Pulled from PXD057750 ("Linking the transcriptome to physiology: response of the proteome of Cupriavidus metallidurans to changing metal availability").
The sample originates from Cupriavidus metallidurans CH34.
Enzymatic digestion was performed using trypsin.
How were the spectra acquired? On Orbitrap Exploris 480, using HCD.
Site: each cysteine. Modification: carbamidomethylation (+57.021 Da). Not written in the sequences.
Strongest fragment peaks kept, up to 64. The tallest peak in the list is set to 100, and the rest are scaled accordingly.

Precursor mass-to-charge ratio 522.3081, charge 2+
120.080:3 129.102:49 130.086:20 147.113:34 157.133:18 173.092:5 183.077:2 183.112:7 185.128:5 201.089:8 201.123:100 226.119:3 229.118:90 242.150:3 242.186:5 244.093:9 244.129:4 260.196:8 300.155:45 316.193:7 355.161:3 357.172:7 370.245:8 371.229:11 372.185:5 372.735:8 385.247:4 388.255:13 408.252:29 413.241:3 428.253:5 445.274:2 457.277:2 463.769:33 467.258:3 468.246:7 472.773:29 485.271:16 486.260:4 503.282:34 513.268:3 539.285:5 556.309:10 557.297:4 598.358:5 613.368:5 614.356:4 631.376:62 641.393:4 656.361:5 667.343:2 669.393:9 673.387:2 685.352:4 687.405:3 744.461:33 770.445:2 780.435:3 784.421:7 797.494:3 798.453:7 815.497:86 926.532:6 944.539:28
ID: VEAIKDQLK
Estimated confidence: confident, 99%
Elemental formula: C46H82N12O15; Calculated mass: 1042.6023 Da; Mass error: -0.6 ppm; Intensity explained: 88%; Bond coverage: 8 of 8; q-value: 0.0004; Protein: Glutamate and aspartate transporter subunit periplasmic-binding component of ABC superfamily (gltI, Q1LRE1); Observed mass: 1042.602 Da; Termini: one end was not made by the enzyme; Residues the ladder does not order: none
Peak labels:
ion	m/z
y1-H2O+	129.102
y1-NH3+	130.086
y1+	147.113
int AI-CO	157.133
int AI	185.128
a2+	201.123
b2+	229.118
int QL	242.150
y2-H2O+	242.186
int DQ	244.093
int KD	244.129
y2+	260.196
b3+	300.155
y5++	316.193
y3-H2O+	370.245
y3-NH3+	371.229
int KDQ	372.185
y6++	372.735
a4+	385.247
y3+	388.255
y7++	408.252
b4+	413.241
int AIKD	428.253
y8-H2O++	463.769
y8++	472.773
y4-H2O+	485.271
y4-NH3+	486.260
y4+	503.282
y5-H2O+	613.368
y5-NH3+	614.356
y5+	631.376
b6+	656.361
y6+	744.461
b7+	784.421
y7-H2O+	797.494
y7+	815.497
y8-H2O+	926.532
y8+	944.539